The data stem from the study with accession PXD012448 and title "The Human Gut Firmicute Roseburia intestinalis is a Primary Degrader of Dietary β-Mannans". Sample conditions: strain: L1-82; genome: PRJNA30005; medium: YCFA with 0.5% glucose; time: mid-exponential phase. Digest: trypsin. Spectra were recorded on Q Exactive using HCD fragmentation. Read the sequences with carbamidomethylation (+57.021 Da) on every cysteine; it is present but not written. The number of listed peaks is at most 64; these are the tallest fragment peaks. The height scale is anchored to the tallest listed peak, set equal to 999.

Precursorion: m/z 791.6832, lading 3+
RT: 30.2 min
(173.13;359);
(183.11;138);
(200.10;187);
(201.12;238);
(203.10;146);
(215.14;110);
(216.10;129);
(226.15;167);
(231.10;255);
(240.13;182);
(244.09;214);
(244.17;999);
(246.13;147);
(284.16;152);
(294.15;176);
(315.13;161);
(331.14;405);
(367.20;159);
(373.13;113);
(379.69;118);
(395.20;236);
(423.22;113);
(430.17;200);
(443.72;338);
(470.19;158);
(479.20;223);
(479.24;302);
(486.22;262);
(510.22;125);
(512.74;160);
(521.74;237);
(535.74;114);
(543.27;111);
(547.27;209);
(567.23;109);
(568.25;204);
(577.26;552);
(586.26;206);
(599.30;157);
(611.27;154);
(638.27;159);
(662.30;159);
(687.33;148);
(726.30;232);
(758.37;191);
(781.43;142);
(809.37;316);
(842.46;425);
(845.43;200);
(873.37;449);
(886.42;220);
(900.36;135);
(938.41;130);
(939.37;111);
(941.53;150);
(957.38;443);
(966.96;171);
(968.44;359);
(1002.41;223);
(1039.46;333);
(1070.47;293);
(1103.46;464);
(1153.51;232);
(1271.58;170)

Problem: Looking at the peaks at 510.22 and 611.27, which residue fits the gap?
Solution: The two peaks differ by 101.05; this matches threonine (T), residue mass 101.05.

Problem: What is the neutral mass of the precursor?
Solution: 2372.028 Da; that is (m/z − 1.00728) times 3.

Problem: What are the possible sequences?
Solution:
#1 EYHHAFDGITVTEFDTDTM[Oxidation]K (very high)

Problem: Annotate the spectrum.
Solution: 294.15 -> y2, 395.20 -> y3, 510.22 -> y4, 611.27 -> y5, 726.30 -> y6, 873.37 -> y7, 1002.41 -> y8, 1103.46 -> y9, 430.17 -> b3, 567.23 -> b4, 638.27 -> b5, 900.36 -> b7, 957.38 -> b8, 479.20 -> b8 2+, 1070.47 -> b9, 535.74 -> b9 2+, 586.26 -> b10 2+, 547.27 -> y5-CH4SO, 662.30 -> y6-CH4SO, 809.37 -> y7-CH4SO, 938.41 -> y8-CH4SO, 1039.46 -> y9-CH4SO, 939.37 -> b8-H2O, 470.19 -> b8-H2O 2+, 1153.51 -> b10-H2O, 577.26 -> b10-H2O 2+

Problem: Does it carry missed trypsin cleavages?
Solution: No.

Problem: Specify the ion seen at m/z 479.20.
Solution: The peak at m/z 479.20 is the ion b8 2+, which here means the first 8 residues (EYHHAFDG), charge 2+.

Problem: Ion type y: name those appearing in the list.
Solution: y2, y3, y4, y5, y6, y7, y8 and y9.

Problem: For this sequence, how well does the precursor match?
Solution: theoretical_mz=791.6828; error=+0.5 ppm.